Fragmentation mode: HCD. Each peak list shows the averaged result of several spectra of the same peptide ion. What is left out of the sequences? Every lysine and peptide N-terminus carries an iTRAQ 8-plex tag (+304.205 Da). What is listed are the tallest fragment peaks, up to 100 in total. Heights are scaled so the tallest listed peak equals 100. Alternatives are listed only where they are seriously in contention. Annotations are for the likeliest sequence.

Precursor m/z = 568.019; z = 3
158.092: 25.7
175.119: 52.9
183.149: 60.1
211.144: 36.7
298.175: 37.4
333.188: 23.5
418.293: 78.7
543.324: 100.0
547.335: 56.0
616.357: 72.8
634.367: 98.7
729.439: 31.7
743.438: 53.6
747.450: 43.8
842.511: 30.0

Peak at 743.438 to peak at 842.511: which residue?
The gap comes to 99.073. The residue that fits is valine (V), residue mass 99.068.

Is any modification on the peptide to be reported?
The answer is no.

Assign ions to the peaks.
175.119 y1 +R; 333.188 y3 +SA; 543.324 y5 +PL; 743.438 y7 +SL; 842.511 y8 +V; 418.293 b1 +I; 547.335 b2 +E; 634.367 b3 +S; 747.450 b4 +I; 158.092 y1-NH3; 616.357 b3-H2O; 729.439 b4-H2O; 183.149 int. LP-CO; 211.144 int. LP; 298.175 int. SLP

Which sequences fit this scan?
- IESILVSLPLSAR (secure)

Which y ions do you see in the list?
y1, y3, y5, y7 and y8.